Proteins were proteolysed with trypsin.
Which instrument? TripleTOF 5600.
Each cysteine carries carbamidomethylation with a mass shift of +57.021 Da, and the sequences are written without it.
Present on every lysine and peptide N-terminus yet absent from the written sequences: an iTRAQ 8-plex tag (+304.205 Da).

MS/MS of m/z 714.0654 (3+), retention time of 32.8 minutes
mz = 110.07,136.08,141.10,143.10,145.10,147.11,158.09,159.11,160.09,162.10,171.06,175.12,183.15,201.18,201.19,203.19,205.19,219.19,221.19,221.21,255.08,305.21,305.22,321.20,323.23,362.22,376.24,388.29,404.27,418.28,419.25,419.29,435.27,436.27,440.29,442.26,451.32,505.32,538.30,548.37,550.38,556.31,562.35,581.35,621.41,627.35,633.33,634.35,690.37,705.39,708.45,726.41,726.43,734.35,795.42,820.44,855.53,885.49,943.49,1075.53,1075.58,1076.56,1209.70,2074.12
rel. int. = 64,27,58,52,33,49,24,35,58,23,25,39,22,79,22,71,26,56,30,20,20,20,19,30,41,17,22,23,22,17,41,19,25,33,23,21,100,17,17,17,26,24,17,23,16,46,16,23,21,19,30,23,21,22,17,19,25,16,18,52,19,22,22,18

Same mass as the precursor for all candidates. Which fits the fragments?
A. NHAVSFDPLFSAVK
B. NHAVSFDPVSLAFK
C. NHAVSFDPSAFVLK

NHAVSFDPLFSAVK (A). The number of matched b and y ions is 10 for A, 7 for B and 6 for C.

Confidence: 99%
Peak identities:
110.07 → immonium H
305.21 → intact tag
419.25 → b1
451.32 → y1
538.30 → b2-18
550.38 → y2
556.31 → b2
621.41 → y3
627.35 → b3
634.35 → b9-18^2+
708.45 → y4
726.43 → b4
855.53 → y5
943.49 → b6-17
1075.53 → b7